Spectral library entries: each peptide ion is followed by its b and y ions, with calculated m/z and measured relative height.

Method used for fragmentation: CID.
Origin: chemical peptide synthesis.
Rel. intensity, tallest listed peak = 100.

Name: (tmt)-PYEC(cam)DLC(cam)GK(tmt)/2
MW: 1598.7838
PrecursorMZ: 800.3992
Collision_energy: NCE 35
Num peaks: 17
376.276 7 y1
433.297 14 y2
490.286 10 b2
491.238 2 y6 2+
593.328 20 y3
619.329 30 b3
637.291 1 y8 2+
706.412 91 y4
779.360 12 b4
821.439 10 y5
894.386 100 b5
981.469 32 y6
1007.471 12 b6
1110.512 15 y7
1167.501 10 b7
1224.523 5 b8
1273.575 7 y8

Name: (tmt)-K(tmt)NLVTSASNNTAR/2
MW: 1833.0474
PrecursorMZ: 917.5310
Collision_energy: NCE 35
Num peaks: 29
347.204 4 y3
461.247 7 y4
551.355 11 b6 2+
575.290 15 y5
586.874 15 b7 2+
587.428 41 b1
624.321 4 y12 2+
630.390 19 b8 2+
662.322 33 y6
687.411 26 b9 2+
701.471 67 b2
733.359 22 y7
744.433 74 b10 2+
794.957 41 b11 2+
814.555 100 b3
820.391 59 y8
830.475 59 b12 2+
921.438 7 y9
1014.671 26 b5
1020.507 63 y10
1101.703 22 b6
1133.591 30 y11
1172.740 22 b7
1247.634 85 y12
1259.772 11 b8
1373.815 15 b9
1487.858 11 b10
1588.906 7 b11
1659.943 44 b12

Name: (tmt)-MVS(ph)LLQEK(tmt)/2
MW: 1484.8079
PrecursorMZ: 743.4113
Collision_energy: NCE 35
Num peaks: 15
361.211 40 b1
376.276 61 y1
430.276 2 y5 2+
460.279 49 b2
505.318 41 y2
513.775 3 y6 2+
627.277 9 b3
633.377 65 y3
746.461 4 y4
853.446 40 b5
859.545 100 y5
981.504 29 b6
1026.543 31 y6
1110.547 34 b7
1125.612 14 y7

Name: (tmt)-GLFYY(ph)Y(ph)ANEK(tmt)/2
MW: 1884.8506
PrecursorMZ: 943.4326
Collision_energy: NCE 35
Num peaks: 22
287.192 16 b1
376.276 100 y1
400.276 81 b2
467.218 1 y5 2+
505.318 21 y2
547.344 61 b3
588.732 9 y6 2+
619.361 27 y3
670.264 7 y7 2+
690.398 13 y4
710.407 39 b4
743.798 9 y8 2+
800.340 14 y9 2+
953.437 14 b5
1176.458 27 y6
1196.467 18 b6
1267.504 17 b7
1339.521 48 y7
1381.547 28 b8
1486.589 68 y8
1510.589 64 b9
1599.673 13 y9

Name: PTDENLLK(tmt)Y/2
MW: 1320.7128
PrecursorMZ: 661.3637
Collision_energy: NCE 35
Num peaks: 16
199.108 2 b2
314.135 13 b3
443.177 17 b4
504.800 1 y6 2+
539.339 83 y2
557.220 22 b5
562.313 52 y7 2+
570.827 100 b8 2+
612.837 2 y8 2+
670.304 14 b6
765.507 23 y4
783.388 15 b7
879.550 22 y5
1008.593 6 y6
1123.620 14 y7
1224.667 3 y8

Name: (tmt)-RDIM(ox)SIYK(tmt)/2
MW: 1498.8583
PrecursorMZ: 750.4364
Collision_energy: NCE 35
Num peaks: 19
370.231 14 y4 2+
376.276 96 y1
386.271 85 b1
424.729 2 b5 2+
481.271 3 b6 2+
500.291 6 y6 2+
501.298 100 b2
539.339 93 y2
562.802 5 b7 2+
614.382 22 b3
652.423 38 y3
739.455 30 y4
761.418 6 b4
848.450 7 b5
886.491 10 y5
961.534 38 b6
999.575 63 y6
1114.602 54 y7
1124.597 38 b7

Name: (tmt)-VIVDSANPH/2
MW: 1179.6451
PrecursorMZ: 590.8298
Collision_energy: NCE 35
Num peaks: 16
253.130 34 y2
329.239 5 b1
367.172 3 y3
370.172 1 y7 2+
438.210 2 y4
442.323 4 b2
525.242 34 y5
541.391 6 b3
640.269 3 y6
656.418 49 b4
739.337 3 y7
743.450 7 b5
814.487 15 b6
852.421 4 y8
928.530 100 b7
1025.583 5 b8

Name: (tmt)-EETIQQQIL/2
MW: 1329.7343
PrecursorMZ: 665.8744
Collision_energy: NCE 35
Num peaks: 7
488.255 20 b2
501.303 20 y4
629.362 60 y5
702.387 100 b4
830.446 100 b5
958.504 40 b6
1086.563 80 b7

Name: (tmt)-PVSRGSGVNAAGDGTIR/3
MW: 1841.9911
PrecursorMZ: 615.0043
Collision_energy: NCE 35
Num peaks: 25
175.119 1 y1
335.216 2 b4 2+
426.291 3 b2
435.753 2 b7 2+
446.272 46 y4
485.288 2 b8 2+
513.323 3 b3
542.309 12 b9 2+
561.299 2 y5
577.828 14 b10 2+
587.794 3 y13 2+
618.321 1 y6
641.857 3 b12 2+
689.358 9 y7
699.370 100 b13 2+
709.361 2 y15 2+
727.881 8 b14 2+
758.895 1 y16 2+
760.395 6 y8
778.405 20 b15 2+
813.478 1 b6
834.947 11 b16 2+
874.438 6 y9
969.568 1 b8
1174.581 2 y13

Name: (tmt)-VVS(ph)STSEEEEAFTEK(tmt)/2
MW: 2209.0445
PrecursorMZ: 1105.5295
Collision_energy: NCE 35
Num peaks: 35
329.239 2 b1
376.276 53 y1
428.307 8 b2
505.318 8 y2
541.782 3 y7 2+
595.305 2 b3
606.366 11 y3
670.825 5 y9 2+
682.337 5 b4
714.341 6 y10 2+
753.434 11 y4
764.864 12 y11 2+
783.385 5 b5
808.380 7 y12 2+
824.472 17 y5
870.417 6 b6
891.880 11 y13 2+
941.414 10 y14 2+
953.514 17 y6
999.460 23 b7
1082.557 100 y7
1128.502 6 b8
1211.599 15 y8
1257.545 5 b9
1340.642 9 y9
1386.588 10 b10
1427.674 15 y10
1457.625 4 b11
1528.722 5 y11
1604.693 5 b12
1615.754 11 y12
1705.741 4 b13
1782.752 1 y13
1834.783 7 b14
1881.820 2 y14

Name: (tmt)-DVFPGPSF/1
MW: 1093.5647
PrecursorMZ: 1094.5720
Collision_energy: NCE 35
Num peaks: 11
345.197 19 b1
350.171 2 y3
407.193 1 y4
444.266 30 b2
504.245 17 y5
591.334 100 b3
651.314 14 y6
688.387 6 b4
745.408 16 b5
842.461 1 b6
929.493 11 b7

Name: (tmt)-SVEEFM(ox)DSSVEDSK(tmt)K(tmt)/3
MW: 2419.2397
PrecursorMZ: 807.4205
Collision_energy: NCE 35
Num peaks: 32
317.202 4 b1
367.270 3 y2 2+
376.276 14 y1
410.786 100 y3 2+
416.271 4 b2
468.300 17 y4 2+
532.821 4 y5 2+
545.313 13 b3
582.355 7 y6 2+
625.871 7 y7 2+
669.387 80 y8 2+
674.356 16 b4
726.901 8 y9 2+
733.534 6 y2
820.566 8 y3
821.424 10 b5
873.953 10 y11 2+
935.593 6 y4
938.474 9 y12 2+
968.460 3 b6
1002.995 4 y13 2+
1022.993 10 b14 2+
1052.530 6 y14 2+
1064.635 15 y5
1083.487 24 b7
1163.704 2 y6
1170.519 2 b8
1257.551 2 b9
1337.768 2 y8
1356.619 2 b10
1485.662 4 b11
1600.689 18 b12

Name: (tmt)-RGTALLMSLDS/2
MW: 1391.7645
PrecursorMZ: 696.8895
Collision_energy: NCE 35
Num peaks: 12
364.734 2 b5 2+
421.193 6 y4
486.797 8 b7 2+
530.313 17 b8 2+
586.855 8 b9 2+
615.378 1 b4
644.368 100 b10 2+
665.317 2 y6
728.462 3 b5
841.546 5 b6
972.586 5 b7
1059.618 2 b8